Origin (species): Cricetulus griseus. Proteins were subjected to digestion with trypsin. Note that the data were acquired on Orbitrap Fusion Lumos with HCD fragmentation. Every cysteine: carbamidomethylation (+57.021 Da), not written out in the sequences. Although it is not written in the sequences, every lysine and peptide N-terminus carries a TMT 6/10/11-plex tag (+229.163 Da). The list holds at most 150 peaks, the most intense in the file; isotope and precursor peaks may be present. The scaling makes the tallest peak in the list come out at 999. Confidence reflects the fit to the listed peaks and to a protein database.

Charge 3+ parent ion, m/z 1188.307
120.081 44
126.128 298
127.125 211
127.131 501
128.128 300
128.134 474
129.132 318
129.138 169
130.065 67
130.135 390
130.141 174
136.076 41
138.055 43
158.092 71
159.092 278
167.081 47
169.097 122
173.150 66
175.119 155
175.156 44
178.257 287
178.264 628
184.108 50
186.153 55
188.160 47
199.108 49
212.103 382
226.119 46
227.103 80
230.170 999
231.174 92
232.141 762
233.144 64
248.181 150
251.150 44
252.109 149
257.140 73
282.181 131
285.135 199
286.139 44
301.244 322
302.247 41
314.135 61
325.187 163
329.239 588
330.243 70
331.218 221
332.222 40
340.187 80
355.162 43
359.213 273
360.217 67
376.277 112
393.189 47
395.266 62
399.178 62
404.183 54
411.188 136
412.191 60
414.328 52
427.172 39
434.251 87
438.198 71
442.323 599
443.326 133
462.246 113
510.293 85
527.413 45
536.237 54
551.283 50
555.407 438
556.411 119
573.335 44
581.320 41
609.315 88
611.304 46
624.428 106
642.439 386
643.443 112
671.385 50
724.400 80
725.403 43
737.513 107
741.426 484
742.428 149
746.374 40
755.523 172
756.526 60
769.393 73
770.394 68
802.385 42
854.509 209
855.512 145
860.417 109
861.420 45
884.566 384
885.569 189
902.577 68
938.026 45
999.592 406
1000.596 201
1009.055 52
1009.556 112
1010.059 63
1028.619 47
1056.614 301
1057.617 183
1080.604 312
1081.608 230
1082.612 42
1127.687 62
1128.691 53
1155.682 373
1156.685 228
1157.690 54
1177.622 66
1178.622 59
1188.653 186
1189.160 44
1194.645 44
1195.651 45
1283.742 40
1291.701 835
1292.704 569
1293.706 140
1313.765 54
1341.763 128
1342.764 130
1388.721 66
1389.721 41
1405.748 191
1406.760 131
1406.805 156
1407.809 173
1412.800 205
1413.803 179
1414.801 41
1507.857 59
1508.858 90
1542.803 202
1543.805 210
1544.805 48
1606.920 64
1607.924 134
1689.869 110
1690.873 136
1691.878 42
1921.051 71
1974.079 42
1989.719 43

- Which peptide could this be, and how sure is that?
  VLLSLEN(deam)GVWAPNLHFHNPNPEIPALLDGR, 0.99

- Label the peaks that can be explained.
  120.081 is F immonium; 126.128 is reporter ion; 127.125 is reporter ion; 127.131 is reporter ion; 128.128 is reporter ion; 128.134 is reporter ion; 129.132 is reporter ion; 129.138 is reporter ion; 130.135 is reporter ion; 130.141 is reporter ion; 158.092 is y1-17; 159.092 is W immonium; 169.097 is int. AP; 175.119 is y1; 184.108 is int. PN-28; 199.108 is int. PE-28; 212.103 is int. PN; 227.103 is int. PE; 230.170 is whole tag; 231.174 is whole tag+i; 232.141 is y2; 233.144 is y2+i; 251.150 is int. LH; 252.109 is int. HN; 257.140 is int. HF-28; 282.181 is int. IPA; 285.135 is int. HF; 286.139 is int. LDG; 301.244 is a1; 302.247 is a1+i; 325.187 is int. PNL; 329.239 is b1; 330.243 is b1+i; 340.187 is int. PEI; 395.266 is int. IPAL; 399.178 is int. FHN; 414.328 is a2; 438.198 is int. PNPE; 442.323 is b2; 443.326 is b2+i; 462.246 is int. PNLH; 510.293 is int. PALLD; 527.413 is a3; 536.237 is int. HFHN; 551.283 is int. PNPEI; 555.407 is b3; 556.411 is b3+i; 573.335 is y5; 609.315 is int. PNLHF; 624.428 is b4-18; 642.439 is b4; 643.443 is b4+i; 724.400 is y7-17; 725.403 is y7-17+i; 737.513 is b5-18; 741.426 is y7; 742.428 is y7+i; 746.374 is int. PNLHFH; 755.523 is b5; 756.526 is b5+i; 854.509 is y8; 855.512 is y8+i; 884.566 is b6; 885.569 is b6+i; 999.592 is b7; 1000.596 is b7+i; 1028.619 is a8; 1056.614 is b8; 1057.617 is b8+i; 1080.604 is y10; 1081.608 is y10+i; 1082.612 is y10+2i; 1127.687 is a9; 1128.691 is a9+i; 1155.682 is b9; 1156.685 is b9+i; 1157.690 is b9+2i; 1177.622 is y11-17; 1178.622 is y11-17+i; 1194.645 is y11; 1195.651 is y11+i; 1291.701 is y12; 1292.704 is y12+i; 1293.706 is y12+2i; 1313.765 is a10; 1341.763 is b10; 1342.764 is b10+i; 1388.721 is y13-17; 1389.721 is y13-17+i; 1405.748 is y13; 1406.760 is y13+i; 1412.800 is b11; 1413.803 is b11+i; 1414.801 is b11+2i; 1542.803 is y14; 1543.805 is b26-17^2; 1689.869 is y15; 1690.873 is y15+i; 1691.878 is y15+2i

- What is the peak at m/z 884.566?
  The peak at m/z 884.566 belongs to b6, i.e. the first 6 residues (VLLSLE), charge 1+.

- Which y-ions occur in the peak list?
  y1, y2, y5, y7, y8, y10, y11, y12, y13, y14 and y15.

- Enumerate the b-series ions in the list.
  b1, b2, b3, b4, b5, b6, b7, b8, b9, b10 and b11.